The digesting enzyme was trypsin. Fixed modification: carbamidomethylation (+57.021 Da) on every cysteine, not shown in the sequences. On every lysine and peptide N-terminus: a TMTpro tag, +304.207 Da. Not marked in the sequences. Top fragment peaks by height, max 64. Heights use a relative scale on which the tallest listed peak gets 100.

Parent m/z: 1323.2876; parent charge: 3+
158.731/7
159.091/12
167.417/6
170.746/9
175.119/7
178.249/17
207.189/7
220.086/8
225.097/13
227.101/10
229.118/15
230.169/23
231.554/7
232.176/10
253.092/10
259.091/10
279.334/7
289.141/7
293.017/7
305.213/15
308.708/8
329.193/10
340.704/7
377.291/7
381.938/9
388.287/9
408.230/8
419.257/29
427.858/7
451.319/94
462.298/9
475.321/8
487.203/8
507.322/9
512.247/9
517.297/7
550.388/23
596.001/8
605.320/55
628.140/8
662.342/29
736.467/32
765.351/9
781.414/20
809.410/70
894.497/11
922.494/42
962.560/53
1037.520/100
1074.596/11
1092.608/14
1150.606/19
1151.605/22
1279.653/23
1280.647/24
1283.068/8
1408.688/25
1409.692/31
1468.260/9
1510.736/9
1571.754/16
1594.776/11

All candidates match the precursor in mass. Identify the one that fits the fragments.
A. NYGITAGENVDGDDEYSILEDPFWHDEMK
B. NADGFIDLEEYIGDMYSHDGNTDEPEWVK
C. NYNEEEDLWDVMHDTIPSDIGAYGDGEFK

B
The number of matched b and y ions is 2 for A, 14 for B and 2 for C.

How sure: very strong
Fragment annotation: immonium W 159.091, int(SH) 225.097, int(EP) 227.101, int(ID) 229.118, int(HD) 253.092, int(EE) 259.091, intact tag 305.213, b1 419.257, y1 451.319, a2 462.298, int(DLEE) 487.203, int(PEWV) 512.247, y2 550.388, b3 605.320, b4 662.342, y3 736.467, a5 781.414, b5 809.410, a6 894.497, b6 922.494, y5 962.560, b7 1037.520, b8 1150.606, b8 iso1 1151.605, b9 1279.653, b9 iso1 1280.647, b10 1408.688, b10 iso1 1409.692, b11 1571.754